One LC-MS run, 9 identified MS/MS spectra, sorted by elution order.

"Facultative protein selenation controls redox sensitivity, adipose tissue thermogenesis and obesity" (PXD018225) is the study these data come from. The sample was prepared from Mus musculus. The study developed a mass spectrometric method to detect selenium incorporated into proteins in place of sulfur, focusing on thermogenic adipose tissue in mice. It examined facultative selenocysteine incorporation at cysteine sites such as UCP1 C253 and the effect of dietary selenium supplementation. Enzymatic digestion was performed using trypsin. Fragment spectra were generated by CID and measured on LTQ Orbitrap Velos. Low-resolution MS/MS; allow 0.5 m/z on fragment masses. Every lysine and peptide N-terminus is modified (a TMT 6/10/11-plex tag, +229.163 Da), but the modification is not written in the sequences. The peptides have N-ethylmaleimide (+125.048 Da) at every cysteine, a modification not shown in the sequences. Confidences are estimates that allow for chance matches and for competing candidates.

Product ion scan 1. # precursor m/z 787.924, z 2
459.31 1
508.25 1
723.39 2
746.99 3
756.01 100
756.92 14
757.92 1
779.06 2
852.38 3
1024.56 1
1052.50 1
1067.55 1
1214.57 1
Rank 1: MFSQETVM(+15.99)K (very likely, 90%)
What each peak is:
508.25 b2
779.06 p-18^2
1052.50 b7
1067.55 y7
1214.57 y8

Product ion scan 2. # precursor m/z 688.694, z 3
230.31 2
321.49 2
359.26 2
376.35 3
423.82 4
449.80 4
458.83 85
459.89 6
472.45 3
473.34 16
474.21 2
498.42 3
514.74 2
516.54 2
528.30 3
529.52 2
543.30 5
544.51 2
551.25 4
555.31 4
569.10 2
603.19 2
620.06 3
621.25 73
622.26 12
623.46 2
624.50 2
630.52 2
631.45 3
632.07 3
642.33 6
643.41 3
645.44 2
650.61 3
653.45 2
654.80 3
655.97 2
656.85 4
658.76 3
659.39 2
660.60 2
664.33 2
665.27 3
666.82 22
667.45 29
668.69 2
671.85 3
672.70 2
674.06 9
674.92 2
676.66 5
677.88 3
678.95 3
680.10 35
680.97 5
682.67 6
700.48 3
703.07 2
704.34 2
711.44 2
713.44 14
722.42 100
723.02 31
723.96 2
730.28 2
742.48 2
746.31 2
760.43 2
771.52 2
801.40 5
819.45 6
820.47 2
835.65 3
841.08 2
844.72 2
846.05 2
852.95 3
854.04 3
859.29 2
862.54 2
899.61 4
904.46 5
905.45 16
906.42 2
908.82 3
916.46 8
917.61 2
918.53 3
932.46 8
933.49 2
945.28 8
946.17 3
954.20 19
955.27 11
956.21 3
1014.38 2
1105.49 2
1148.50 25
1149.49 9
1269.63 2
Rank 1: EFDPTITDGSLSGPSRR (near certain, 99%)
What each peak is:
359.26 b1
458.83 y9^2
555.31 y5-17
621.25 b3
622.26 b3+i
642.33 y6-17
643.41 y6-17+i
674.06 y13^2
713.44 y14-18^2
722.42 y14^2
801.40 b5-18
819.45 b5
820.47 b5+i
916.46 y9
917.61 y9+i
932.46 b6
933.49 b6+i
1148.50 b8
1149.49 b8+i

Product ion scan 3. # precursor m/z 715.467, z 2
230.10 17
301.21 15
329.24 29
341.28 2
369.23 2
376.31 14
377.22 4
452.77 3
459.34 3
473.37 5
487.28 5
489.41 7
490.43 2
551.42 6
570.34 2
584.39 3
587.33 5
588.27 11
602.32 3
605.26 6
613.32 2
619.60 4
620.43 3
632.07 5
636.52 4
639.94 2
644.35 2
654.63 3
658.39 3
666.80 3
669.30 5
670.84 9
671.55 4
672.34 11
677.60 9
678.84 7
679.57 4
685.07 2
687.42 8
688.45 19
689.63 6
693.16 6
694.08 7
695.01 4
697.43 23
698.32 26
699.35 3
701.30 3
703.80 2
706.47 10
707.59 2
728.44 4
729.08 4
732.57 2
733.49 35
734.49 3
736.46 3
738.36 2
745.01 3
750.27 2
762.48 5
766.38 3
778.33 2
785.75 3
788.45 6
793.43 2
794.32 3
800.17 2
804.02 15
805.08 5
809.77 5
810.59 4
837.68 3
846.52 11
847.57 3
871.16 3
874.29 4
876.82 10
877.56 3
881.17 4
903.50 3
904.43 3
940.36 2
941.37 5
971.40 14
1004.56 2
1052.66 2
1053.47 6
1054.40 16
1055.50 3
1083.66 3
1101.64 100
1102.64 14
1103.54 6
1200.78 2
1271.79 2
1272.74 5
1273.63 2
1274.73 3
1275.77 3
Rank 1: VPTGLPFIK (near certain, 99%)
What each peak is:
301.21 a1
329.24 b1
376.31 y1
377.22 y1+i
489.41 y2
490.43 y2+i
584.39 b4
636.52 y3
697.43 b5
706.47 p-18^2
733.49 y4
734.49 y4+i
846.52 y5
847.57 y5+i
903.50 y6
1004.56 y7
1083.66 y8-18
1101.64 y8
1102.64 y8+i

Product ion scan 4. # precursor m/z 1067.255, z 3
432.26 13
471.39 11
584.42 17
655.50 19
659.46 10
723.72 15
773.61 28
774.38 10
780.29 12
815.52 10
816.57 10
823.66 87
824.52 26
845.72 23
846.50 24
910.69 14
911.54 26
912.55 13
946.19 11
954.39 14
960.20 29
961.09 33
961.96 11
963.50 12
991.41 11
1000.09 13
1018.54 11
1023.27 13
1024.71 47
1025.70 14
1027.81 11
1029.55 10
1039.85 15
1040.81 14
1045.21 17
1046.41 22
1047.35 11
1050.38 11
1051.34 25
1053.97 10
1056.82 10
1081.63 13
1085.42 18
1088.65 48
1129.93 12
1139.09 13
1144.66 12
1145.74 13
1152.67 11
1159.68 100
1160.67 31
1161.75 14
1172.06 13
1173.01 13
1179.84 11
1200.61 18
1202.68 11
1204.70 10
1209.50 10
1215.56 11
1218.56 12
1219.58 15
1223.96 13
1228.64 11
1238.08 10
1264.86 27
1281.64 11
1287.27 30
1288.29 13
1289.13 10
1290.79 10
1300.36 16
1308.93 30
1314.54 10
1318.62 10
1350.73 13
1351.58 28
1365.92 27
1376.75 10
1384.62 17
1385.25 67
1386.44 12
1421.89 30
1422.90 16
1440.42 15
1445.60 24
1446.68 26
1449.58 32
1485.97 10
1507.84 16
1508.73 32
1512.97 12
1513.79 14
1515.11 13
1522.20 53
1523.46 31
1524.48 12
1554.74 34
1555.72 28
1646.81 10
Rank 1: QLLAQQLGAESADSIGAVLNSKDEQR (near certain, 99%)
What each peak is:
432.26 y3
471.39 b2
584.42 b3
655.50 b4
823.66 y13^2
911.54 b6
912.55 b6+i
960.20 y16^2
991.41 y6 or b18^2
1024.71 y17^2 or b7
1081.63 b8
1088.65 y19^2
1152.67 b9
1218.56 y8
1281.64 b10
1308.93 y23^2
1350.73 b11-18
1385.25 b23^2
1421.89 y25^2 or b12-18
1445.60 y11
1446.68 y11+i
1449.58 b24^2
1554.74 b13
1555.72 b13+i

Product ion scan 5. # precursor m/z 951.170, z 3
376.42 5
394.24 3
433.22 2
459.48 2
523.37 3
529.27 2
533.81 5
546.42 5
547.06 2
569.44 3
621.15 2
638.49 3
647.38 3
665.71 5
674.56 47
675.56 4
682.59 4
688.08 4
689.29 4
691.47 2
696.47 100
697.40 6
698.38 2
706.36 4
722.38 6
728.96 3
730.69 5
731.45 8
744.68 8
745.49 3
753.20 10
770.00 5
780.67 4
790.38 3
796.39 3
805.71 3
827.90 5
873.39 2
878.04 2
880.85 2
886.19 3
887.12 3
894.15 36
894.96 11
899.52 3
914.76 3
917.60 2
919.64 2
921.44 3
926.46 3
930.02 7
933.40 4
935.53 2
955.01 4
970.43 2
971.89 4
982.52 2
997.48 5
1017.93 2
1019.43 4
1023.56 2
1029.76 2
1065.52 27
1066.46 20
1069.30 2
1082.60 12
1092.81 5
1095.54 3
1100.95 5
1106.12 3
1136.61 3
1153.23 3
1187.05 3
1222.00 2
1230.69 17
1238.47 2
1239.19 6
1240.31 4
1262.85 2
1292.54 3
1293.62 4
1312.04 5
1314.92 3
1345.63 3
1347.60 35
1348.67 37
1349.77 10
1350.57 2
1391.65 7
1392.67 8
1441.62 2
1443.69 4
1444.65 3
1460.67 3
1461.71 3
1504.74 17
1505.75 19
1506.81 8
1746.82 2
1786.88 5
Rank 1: QTAGNYNLSNVLPNAPDMAQFK (very likely, 90%)
What each peak is:
523.37 y2
674.56 y10^2
696.47 b11^2
722.38 y4
753.20 b12^2
894.15 b15^2
1065.52 y7
1066.46 y7+i
1100.95 b19^2
1136.61 y8
1292.54 b10
1347.60 y10
1348.67 y10+i
1391.65 b11
1460.67 y11
1461.71 y11+i
1504.74 b12
1505.75 b12+i
1786.88 b15

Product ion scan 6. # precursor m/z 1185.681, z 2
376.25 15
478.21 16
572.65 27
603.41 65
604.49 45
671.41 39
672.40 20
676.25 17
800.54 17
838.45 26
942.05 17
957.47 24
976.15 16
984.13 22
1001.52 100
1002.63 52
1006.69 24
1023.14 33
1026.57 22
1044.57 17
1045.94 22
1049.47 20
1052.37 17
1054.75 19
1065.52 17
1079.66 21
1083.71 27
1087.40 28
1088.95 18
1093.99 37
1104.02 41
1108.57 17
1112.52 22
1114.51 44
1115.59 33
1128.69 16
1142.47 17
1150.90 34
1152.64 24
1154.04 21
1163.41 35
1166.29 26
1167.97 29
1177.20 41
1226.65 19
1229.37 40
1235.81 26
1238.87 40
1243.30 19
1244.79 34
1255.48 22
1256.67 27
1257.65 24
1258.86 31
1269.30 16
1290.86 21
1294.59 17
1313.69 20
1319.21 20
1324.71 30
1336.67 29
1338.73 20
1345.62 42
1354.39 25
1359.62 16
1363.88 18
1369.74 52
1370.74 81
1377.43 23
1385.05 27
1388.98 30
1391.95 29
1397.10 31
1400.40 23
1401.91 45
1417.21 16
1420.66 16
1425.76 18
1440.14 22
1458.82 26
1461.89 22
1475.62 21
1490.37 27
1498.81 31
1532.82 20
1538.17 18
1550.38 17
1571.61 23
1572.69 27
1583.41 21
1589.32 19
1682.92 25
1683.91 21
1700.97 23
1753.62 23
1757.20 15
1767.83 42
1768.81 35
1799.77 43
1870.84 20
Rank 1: SAIAVQGGLTELPWDGGLK (near certain, 99%)
What each peak is:
376.25 y1
603.41 y4
671.41 b5
672.40 b5+i
838.45 b7-18
1001.52 y7
1002.63 y7+i
1026.57 b9
1114.51 y8
1115.59 y8+i
1226.65 y9-17
1256.67 b11
1257.65 b11+i
1369.74 b12
1767.83 b15
1768.81 b15+i

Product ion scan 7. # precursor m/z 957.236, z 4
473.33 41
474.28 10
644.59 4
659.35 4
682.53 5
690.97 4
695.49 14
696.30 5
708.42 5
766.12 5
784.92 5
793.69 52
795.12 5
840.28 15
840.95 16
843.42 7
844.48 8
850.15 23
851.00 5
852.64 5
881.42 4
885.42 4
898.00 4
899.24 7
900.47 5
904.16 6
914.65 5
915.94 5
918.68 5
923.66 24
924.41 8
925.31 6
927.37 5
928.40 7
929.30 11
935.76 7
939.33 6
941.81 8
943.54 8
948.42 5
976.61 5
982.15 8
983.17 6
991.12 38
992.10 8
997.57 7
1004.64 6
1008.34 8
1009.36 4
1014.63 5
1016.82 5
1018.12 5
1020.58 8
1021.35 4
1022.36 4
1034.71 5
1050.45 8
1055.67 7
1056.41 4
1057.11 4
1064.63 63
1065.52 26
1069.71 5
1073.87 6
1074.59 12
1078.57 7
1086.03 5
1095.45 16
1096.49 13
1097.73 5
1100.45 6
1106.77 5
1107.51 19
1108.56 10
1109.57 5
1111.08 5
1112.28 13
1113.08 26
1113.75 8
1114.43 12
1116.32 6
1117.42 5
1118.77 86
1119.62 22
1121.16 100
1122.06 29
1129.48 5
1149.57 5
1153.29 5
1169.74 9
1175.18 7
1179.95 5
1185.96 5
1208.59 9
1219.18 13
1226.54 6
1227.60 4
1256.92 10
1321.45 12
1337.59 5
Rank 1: YSSDPTGAVTEDNIDDAFLPVPEYVNQSVPK (very likely, 90%)
What each peak is:
473.33 y2
474.28 y2+i
659.35 y4
695.49 y10^2
793.69 y12^2
850.15 y13^2
923.66 y14^2
982.15 b17-18^2
991.12 b17^2
1064.63 b18^2
1107.51 b9
1108.56 b9+i
1112.28 b19-18^2
1121.16 b19^2
1169.74 b20^2
1208.59 b10
1219.18 b21^2
1337.59 b11

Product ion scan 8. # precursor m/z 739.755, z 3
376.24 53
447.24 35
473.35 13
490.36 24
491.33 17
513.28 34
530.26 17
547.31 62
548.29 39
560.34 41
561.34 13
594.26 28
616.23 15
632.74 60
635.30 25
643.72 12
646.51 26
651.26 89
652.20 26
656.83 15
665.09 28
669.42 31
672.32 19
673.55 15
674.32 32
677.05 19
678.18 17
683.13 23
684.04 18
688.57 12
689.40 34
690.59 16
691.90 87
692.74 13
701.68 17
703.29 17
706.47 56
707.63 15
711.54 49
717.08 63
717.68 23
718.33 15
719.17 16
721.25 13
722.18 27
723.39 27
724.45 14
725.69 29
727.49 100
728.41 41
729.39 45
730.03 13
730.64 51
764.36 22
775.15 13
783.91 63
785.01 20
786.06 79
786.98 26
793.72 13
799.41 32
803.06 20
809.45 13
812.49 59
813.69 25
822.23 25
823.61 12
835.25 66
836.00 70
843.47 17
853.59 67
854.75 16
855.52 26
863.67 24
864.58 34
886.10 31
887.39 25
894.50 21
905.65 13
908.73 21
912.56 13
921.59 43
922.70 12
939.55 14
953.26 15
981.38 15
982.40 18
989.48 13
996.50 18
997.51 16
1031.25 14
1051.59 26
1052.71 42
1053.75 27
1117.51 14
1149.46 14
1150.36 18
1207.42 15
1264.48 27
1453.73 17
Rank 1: VLGATLAGCELALGM(+15.99)AK (very likely, 90%)
What each peak is:
376.24 y1
447.24 y2
594.26 y3
635.30 b10^2
651.26 y4
652.20 y4+i
691.90 b11^2
717.08 y11^2
727.49 b12^2
764.36 y5
783.91 b13^2
812.49 b14^2
835.25 y6
855.52 b7
886.10 b15^2
912.56 b8 or b16-18^2
921.59 b16^2
1453.73 b12

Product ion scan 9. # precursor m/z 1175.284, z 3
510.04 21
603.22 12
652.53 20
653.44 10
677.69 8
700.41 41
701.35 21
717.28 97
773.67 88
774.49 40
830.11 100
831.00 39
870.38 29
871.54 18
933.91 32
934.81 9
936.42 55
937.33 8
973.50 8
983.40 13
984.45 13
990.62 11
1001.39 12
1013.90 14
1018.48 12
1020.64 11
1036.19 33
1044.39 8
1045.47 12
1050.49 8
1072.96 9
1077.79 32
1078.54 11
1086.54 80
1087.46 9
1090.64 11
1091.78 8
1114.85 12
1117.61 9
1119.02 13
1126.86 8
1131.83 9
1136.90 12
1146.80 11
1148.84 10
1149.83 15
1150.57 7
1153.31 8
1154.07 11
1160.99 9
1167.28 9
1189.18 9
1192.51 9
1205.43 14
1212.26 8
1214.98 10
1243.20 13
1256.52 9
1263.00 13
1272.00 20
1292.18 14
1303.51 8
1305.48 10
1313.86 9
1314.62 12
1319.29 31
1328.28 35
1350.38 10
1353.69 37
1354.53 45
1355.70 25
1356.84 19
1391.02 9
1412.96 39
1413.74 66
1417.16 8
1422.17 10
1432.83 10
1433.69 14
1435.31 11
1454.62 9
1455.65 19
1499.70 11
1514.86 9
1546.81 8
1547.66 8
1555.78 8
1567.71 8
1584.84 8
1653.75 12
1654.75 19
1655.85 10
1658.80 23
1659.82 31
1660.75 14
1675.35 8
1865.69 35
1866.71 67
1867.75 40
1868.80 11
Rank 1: REEFVQWVELLPDAQTPSWLGLPNNAER (near certain, 99%)
What each peak is:
510.04 b6^2
603.22 y5
652.53 b8^2
700.41 y6
701.35 y6+i
717.28 b9^2
773.67 b10^2
830.11 b11^2
870.38 y8
871.54 y8+i
933.91 y17^2
936.42 b13^2
983.40 y9
1001.39 b6-17
1018.48 b6
1086.54 b16^2
1160.99 y21^2
1256.52 y11
1303.51 b8
1353.69 y12
1412.96 b22^2
1432.83 b9
1454.62 y13
1653.75 y15
1658.80 b11
1675.35 b27^2
1865.69 y17